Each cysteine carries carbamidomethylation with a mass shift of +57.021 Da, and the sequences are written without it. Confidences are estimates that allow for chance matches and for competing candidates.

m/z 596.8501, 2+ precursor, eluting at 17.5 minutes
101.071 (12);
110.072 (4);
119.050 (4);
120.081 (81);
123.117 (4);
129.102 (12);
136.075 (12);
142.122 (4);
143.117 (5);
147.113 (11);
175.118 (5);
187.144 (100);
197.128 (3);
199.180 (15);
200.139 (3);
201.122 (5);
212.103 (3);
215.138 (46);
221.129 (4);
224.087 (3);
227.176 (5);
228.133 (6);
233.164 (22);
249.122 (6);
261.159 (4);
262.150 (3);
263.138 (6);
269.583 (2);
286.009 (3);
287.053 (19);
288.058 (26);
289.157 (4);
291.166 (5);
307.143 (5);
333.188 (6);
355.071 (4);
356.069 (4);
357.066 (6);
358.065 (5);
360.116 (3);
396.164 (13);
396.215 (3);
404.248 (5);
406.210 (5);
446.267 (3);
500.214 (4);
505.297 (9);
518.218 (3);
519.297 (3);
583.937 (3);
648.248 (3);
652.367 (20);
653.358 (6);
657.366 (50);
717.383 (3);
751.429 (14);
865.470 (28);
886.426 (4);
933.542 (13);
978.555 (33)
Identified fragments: 147.113 = y1; 291.166 = y3; 404.248 = y4; 505.297 = y5; 652.367 = y6; 751.429 = y7; 865.470 = y8; 978.555 = y9; 215.138 = b2; 129.102 = y1-H2O; 197.128 = b2-H2O; 187.144 = a2; 199.180 = int II-CO; 200.139 = int IN-CO; 221.129 = int FT-CO; 227.176 = int II; 228.133 = int IN; 249.122 = int FT; 120.081 = immonium F
Interpretation: TIINVFTLGSK - very high, 99%
Modifications: none | Elemental formula: C55H93N13O16 | Precursor error: -0.6 ppm | Share of listed intensity explained: 57% | Cleavages seen: 8 of 10 | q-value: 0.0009 | Source protein: Arf guanyl-nucleotide exchange factor (DDB_G0290369, Q54G75) | Position in protein: 1120-1130 | Protein's organism: Dictyostelium discoideum | Precursor neutral mass: 1191.686 Da

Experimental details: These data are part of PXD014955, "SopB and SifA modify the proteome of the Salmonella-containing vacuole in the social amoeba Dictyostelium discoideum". The study covers Dictyostelium discoideum and Salmonella enterica subsp. enterica serovar Typhimurium str. 14028S. Sample conditions: fraction: gel slice 2. Cleavage enzyme: trypsin. Mass spectrometer Q Exactive, fragmentation HCD.